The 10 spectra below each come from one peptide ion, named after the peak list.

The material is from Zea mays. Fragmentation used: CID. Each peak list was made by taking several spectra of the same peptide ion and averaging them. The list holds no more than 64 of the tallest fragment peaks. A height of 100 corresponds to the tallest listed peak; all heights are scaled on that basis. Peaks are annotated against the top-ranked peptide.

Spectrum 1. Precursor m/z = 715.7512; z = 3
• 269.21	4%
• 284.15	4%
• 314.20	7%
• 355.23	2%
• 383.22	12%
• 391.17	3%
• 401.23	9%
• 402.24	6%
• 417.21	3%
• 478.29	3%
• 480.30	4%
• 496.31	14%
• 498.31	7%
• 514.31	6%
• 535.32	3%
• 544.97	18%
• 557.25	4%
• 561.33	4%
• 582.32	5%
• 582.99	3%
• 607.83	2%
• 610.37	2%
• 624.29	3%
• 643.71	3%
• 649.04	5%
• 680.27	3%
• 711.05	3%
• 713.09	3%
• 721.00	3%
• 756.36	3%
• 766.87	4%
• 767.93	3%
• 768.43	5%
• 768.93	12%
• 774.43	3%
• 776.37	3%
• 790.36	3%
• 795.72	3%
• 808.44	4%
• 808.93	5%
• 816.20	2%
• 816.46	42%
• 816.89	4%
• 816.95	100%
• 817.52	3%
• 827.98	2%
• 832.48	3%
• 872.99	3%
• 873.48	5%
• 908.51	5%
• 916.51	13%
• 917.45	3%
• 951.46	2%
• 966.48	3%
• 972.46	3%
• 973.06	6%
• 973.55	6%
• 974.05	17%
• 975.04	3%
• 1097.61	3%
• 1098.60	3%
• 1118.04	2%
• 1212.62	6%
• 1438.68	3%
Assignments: {"314.20": "b3", "383.22": "b4-H2O", "401.23": "b4", "496.31": "b5-H2O", "514.31": "b5", "535.32": "internal PPIIN", "561.33": "y5", "649.04": "y19^3", "767.93": "y15^2", "768.43": "y15^2 M+1", "816.46": "y16^2", "832.48": "y8", "872.99": "y17^2", "873.48": "y17^2 M+1", "916.51": "y18^2", "973.06": "y19^2", "973.55": "y19^2 M+1", "1097.61": "y11", "1098.60": "y11 M+1"}
Putative peptide: TVLSLPPIINGAHSAITLATR
Reliability: high, 90%
Also possible: none
Molecular formula: C96H165N27O28

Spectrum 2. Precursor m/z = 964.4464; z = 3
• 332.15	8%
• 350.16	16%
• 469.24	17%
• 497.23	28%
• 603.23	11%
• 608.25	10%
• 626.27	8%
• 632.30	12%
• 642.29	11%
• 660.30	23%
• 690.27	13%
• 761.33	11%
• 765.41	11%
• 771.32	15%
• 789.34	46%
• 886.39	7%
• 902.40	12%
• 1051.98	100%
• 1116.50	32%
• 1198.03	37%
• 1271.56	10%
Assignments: {"332.15": "b3-H2O", "350.16": "b3", "469.24": "a4", "497.23": "b4", "603.23": "internal YFYE", "632.30": "a5", "642.29": "b5-H2O", "660.30": "b5", "761.33": "a6", "765.41": "y6", "771.32": "b6-H2O", "789.34": "b6", "886.39": "b7", "902.40": "y22^3", "1051.98": "y18^2", "1116.50": "y19^2", "1198.03": "y20^2", "1271.56": "y21^2"}
Putative peptide: VSYFYEPSIGDYYYGQGHPMKPHR
Reliability: high, 90%
Also possible: none
Molecular formula: C135H183N33O37S

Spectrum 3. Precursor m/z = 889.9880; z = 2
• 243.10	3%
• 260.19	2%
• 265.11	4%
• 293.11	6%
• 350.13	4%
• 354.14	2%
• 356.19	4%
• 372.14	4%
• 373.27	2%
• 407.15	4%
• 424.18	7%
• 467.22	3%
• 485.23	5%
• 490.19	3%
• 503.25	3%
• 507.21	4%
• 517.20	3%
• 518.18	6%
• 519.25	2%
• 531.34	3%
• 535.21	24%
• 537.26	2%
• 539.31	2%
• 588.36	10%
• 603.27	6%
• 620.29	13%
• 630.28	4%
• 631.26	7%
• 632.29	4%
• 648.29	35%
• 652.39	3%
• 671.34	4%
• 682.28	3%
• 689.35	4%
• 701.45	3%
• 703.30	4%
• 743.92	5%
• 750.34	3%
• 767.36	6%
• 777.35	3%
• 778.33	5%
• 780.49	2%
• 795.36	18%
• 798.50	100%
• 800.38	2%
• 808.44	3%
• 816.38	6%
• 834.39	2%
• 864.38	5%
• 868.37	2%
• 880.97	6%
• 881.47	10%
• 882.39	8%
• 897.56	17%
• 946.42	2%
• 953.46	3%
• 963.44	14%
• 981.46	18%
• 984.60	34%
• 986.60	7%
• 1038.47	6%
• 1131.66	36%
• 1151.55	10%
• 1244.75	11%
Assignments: {"243.10": "internal GGQ", "260.19": "y2", "265.11": "a2", "293.11": "b2", "350.13": "b3", "356.19": "internal GGQI", "372.14": "internal EGGQ", "373.27": "y3", "407.15": "b4", "507.21": "a5", "517.20": "b5-H2O", "518.18": "b5-NH3", "531.34": "y5", "535.21": "b5", "539.31": "internal PLGGTI", "588.36": "y6", "620.29": "a6", "630.28": "b6-H2O", "631.26": "b6-NH3", "648.29": "b6", "701.45": "y7", "743.92": "y15^2", "767.36": "a7", "777.35": "b7-H2O", "778.33": "b7-NH3", "780.49": "y8-H2O", "795.36": "b7", "798.50": "y8", "808.44": "y16^2", "864.38": "b8-H2O", "880.97": "precursor-H2O^2", "881.47": "precursor-NH3^2", "882.39": "b8", "897.56": "y9", "953.46": "a9", "963.44": "b9-H2O", "981.46": "b9", "984.60": "y10", "1131.66": "y11", "1244.75": "y12"}
Putative peptide: YEGGQIFSVPLGGTILK
Reliability: very high, 99%
Also possible: none
Molecular formula: C83H131N19O24

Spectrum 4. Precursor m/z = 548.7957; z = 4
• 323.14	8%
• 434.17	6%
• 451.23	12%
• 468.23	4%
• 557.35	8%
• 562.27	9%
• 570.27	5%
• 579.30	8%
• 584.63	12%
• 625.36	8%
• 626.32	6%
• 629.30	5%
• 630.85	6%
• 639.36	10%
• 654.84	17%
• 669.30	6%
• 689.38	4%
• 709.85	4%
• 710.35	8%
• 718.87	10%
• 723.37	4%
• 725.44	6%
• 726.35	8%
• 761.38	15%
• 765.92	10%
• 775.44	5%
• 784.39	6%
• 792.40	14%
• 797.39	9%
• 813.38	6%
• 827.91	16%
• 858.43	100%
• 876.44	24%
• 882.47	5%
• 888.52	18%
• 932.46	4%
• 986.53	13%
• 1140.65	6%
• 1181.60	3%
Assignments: {"323.14": "internal GAGH", "584.63": "y16^3", "626.32": "y11^2", "654.84": "y12^2", "709.85": "y13-H2O^2", "710.35": "y13-NH3^2", "718.87": "y13^2", "761.38": "y6", "792.40": "y14^2", "827.91": "y15^2", "858.43": "y7", "876.44": "y16^2", "986.53": "y8"}
Putative peptide: VVLEPAFQGAGHKPGTEIWR
Reliability: high, 90%
Also possible: none
Molecular formula: C101H154N28O27

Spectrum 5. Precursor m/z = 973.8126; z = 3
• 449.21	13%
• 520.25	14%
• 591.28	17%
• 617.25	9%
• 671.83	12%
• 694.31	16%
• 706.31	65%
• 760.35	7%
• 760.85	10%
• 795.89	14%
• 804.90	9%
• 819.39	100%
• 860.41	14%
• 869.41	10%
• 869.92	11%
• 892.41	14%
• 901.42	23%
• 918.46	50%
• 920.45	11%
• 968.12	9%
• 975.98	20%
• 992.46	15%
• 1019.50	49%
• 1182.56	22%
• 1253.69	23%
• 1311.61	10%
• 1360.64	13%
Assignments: {"449.21": "y4", "520.25": "y5", "591.28": "y6", "671.83": "b12-H2O^2", "706.31": "y7", "795.89": "b14-H2O^2", "804.90": "b14^2", "819.39": "y8", "860.41": "b15-H2O^2", "869.41": "b15^2", "869.92": "b15^2 M+1", "918.46": "y9", "968.12": "precursor-NH3^3", "992.46": "b17-H2O^2", "1019.50": "y10", "1182.56": "y11", "1311.61": "y12"}
Putative peptide: TVPVYHFLNTSTFTEYTVLDAAC(cam)AAK
Reliability: high, 90%
Also possible: none
Molecular formula: C133H199N31O41S

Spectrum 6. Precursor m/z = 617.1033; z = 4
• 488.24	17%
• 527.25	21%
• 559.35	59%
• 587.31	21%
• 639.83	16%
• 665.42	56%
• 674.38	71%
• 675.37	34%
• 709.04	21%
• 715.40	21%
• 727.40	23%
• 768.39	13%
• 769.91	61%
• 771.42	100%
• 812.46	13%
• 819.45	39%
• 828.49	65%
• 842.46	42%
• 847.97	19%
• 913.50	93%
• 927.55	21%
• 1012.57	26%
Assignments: {"488.24": "internal PGGLY", "527.25": "internal FIEH", "559.35": "y5", "587.31": "internal PGGLYV", "639.83": "y12^2", "665.42": "b7", "674.38": "y6", "675.37": "y6 M+1", "709.04": "y20^3", "727.40": "b13^2", "769.91": "y14^2", "771.42": "y7", "812.46": "b15^2", "819.45": "y15^2", "828.49": "b8", "842.46": "y8", "847.97": "b16^2", "913.50": "y9", "927.55": "b9", "1012.57": "y10"}
Putative peptide: VLKPGGLYVFIEHVAAPDGTLLR
Reliability: very high, 99%
Also possible: none
Molecular formula: C116H185N29O30

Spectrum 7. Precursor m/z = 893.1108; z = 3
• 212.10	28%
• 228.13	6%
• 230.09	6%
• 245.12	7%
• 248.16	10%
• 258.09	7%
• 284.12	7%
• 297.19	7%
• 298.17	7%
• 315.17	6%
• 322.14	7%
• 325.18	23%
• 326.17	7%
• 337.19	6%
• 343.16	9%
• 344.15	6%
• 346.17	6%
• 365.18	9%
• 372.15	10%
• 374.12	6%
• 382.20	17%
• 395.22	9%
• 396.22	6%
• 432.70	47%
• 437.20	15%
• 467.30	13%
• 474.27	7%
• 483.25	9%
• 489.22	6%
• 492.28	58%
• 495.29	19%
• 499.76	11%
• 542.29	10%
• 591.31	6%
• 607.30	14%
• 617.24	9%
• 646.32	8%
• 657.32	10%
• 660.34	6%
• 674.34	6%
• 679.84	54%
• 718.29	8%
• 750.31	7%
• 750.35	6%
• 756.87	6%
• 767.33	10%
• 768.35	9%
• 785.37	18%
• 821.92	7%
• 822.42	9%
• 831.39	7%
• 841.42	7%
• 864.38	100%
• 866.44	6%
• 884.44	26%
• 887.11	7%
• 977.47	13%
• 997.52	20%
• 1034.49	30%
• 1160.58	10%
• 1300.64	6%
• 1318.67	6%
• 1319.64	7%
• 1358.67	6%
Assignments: {"228.13": "internal QV", "230.09": "internal PC(cam)-CO", "245.12": "internal PF", "248.16": "y2", "258.09": "internal PC(cam)", "315.17": "internal GGSL", "322.14": "internal YGT", "326.17": "internal PN(deam)L", "343.16": "internal DQV", "346.17": "internal PFT", "372.15": "internal QDQ", "395.22": "y3", "396.22": "b5-H2O", "432.70": "y7^2", "474.27": "y4-H2O", "492.28": "y4", "542.29": "b6", "607.30": "y5", "617.24": "internal PC(cam)DPF", "657.32": "b7", "718.29": "internal PC(cam)DPFT", "750.31": "y6-NH3", "750.35": "y14-H2O^2", "767.33": "y6", "768.35": "b8-NH3", "785.37": "b8", "864.38": "y7", "866.44": "b9-H2O", "884.44": "b9", "977.47": "y8", "997.52": "b10", "1034.49": "y9", "1160.58": "b11", "1300.64": "b13-H2O", "1318.67": "b13"}
Putative peptide: VGGSLQDQVLYGTPN(deam)LGLPC(cam)DPFTK
Reliability: very high, 99%
Also possible: none
Molecular formula: C119H185N29O39S

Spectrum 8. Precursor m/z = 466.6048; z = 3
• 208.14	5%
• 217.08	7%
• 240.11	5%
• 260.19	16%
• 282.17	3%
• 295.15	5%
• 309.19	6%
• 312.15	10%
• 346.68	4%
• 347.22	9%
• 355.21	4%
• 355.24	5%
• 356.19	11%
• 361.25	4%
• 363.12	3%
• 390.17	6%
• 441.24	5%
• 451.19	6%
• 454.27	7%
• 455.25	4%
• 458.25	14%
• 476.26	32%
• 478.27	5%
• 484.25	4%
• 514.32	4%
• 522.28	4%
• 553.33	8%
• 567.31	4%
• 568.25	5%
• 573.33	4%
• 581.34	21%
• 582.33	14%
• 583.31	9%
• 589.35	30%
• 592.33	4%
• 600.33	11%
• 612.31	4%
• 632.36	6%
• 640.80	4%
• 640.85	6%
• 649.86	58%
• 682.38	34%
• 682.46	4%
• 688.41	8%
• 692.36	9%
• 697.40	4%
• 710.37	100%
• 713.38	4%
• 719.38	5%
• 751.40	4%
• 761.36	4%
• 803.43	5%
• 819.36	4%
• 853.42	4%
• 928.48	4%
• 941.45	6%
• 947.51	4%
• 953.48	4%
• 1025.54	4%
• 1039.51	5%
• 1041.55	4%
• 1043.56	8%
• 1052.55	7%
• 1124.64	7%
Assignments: {"217.08": "internal ES", "260.19": "y2", "282.17": "b5-H2O^2", "346.68": "b6-H2O^2", "347.22": "y3", "355.24": "b3", "458.25": "y4-H2O", "476.26": "y4", "522.28": "y9^2", "553.33": "a5", "581.34": "b5", "589.35": "y5", "600.33": "y10^2", "640.85": "y11-H2O^2", "649.86": "y11^2", "682.38": "a6", "688.41": "y6", "692.36": "b6-H2O", "710.37": "b6", "928.48": "y8-H2O", "1025.54": "y9-H2O", "1043.56": "y9"}
Putative peptide: VVRPEEVLESLK
Reliability: very high, 99%
Also possible: none
Molecular formula: C62H108N16O20

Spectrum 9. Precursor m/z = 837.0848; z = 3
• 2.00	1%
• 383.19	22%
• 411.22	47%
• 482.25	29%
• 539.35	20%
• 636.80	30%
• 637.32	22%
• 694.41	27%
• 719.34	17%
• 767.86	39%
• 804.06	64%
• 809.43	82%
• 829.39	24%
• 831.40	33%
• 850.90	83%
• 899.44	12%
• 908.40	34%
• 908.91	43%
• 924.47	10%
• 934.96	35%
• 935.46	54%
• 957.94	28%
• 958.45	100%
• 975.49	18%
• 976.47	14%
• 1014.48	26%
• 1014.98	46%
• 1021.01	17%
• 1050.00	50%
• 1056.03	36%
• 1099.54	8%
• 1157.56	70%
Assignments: {"383.19": "internal PDVA", "411.22": "b4", "482.25": "b5", "636.80": "b12^2", "637.32": "b12^2 M+1", "694.41": "b7", "767.86": "b14^2", "804.06": "y21^3", "809.43": "b8", "831.40": "precursor-NH3^3", "850.90": "y14^2", "908.40": "y15^2", "908.91": "y15^2 M+1", "957.94": "y16^2", "958.45": "y8-NH3", "975.49": "y8", "976.47": "y8 M+1", "1014.48": "y17^2", "1014.98": "y17^2 M+1", "1050.00": "y18^2", "1099.54": "y19^2"}
Putative peptide: VPDVALVDPNDHYVVYFFQGSK
Reliability: high, 90%
Also possible: none
Molecular formula: C118H169N27O34

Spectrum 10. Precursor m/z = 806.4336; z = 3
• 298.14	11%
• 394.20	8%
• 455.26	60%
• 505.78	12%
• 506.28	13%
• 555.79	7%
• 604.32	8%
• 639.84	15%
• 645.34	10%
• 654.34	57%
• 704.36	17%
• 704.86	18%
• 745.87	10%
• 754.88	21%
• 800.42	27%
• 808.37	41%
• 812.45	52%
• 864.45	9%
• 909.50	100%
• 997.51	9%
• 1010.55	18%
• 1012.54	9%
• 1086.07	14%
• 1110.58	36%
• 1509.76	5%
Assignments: {"298.14": "internal PAE", "394.20": "b3", "455.26": "y8^2", "505.78": "y9^2", "506.28": "y9^2 M+1", "555.79": "b9^2", "604.32": "b10^2", "639.84": "b11^2", "645.34": "y12-H2O^2", "654.34": "y12^2", "704.36": "b12^2", "704.86": "b12^2 M+1", "745.87": "b13-H2O^2", "754.88": "b13^2", "800.42": "precursor-H2O^3", "812.45": "y7", "909.50": "y8", "997.51": "b8", "1010.55": "y9", "1012.54": "y18^2", "1086.07": "y19^2", "1110.58": "b9"}
Putative peptide: VFFTNKPYLPAETPPGLQELR
Reliability: high, 90%
Also possible: none
Molecular formula: C114H173N27O31